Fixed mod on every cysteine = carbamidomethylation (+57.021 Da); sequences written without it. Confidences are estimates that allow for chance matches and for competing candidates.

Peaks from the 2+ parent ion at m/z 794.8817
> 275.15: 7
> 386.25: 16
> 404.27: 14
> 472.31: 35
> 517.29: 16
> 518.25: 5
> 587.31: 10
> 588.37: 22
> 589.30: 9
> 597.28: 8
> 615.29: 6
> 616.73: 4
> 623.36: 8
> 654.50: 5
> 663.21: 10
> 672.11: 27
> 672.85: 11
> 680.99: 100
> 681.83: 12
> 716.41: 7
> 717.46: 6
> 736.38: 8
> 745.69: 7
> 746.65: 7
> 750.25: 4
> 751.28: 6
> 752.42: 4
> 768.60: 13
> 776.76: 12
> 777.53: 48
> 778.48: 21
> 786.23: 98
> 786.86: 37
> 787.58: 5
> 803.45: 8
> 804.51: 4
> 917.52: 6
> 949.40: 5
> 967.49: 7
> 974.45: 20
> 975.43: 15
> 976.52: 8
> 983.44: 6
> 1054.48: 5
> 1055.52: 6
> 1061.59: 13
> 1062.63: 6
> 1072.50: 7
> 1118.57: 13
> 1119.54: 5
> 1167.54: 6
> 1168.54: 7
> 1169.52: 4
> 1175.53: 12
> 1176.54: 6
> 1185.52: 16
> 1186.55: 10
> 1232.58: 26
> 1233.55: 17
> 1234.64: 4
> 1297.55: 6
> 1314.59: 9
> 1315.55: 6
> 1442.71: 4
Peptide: VEQGGGSGNSQALEQK
ID confidence: confident
Modifications: none | Chemical formula: C63H105N21O27 | Explained intensity: 58% | Bond coverage: 14 of 15 | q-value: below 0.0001 | Precursor neutral mass: 1587.749 Da | Order taken from the database: V1-E2
Assigned peaks: y2 275.15 | a4 or y3-H2O 386.25 | y3 404.27 | y4 517.29 | y4 M+1 518.25 | a7 587.31 | y5 588.37 | y5 M+1 589.30 | b7-H2O 597.28 | b7 615.29 | y13++ 616.73 | y14++ 680.99 | y6 716.41 | y15-H2O++ 736.38 | p-NH3++ 786.86 | y7 803.45 | y7 M+1 804.51 | y8 917.52 | y9 974.45 | y9 M+1 975.43 | b11-H2O 983.44 | b12-H2O 1054.48 | b12-NH3 1055.52 | y10 1061.59 | y10 M+1 1062.63 | b12 1072.50 | y11 1118.57 | y11 M+1 1119.54 | b13-H2O 1167.54 | b13-NH3 1168.54 | b13-NH3 M+1 1169.52 | y12 1175.53 | y12 M+1 1176.54 | b13 1185.52 | b13 M+1 1186.55 | y13 1232.58 | y13 M+1 1233.55 | b14-NH3 1297.55 | b14 1314.59 | b14 M+1 1315.55 | b15 1442.71

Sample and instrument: Organism of origin: Magallana gigas. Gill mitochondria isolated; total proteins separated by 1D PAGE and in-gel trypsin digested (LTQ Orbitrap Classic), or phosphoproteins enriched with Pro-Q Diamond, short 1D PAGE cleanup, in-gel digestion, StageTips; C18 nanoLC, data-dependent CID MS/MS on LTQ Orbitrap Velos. Recorded for this sample: material: gill mitochondria; extract: phosphoprotein-enriched mitochondrial proteins. The protease used was trypsin. Fragment m/z values are accurate only to about 0.5.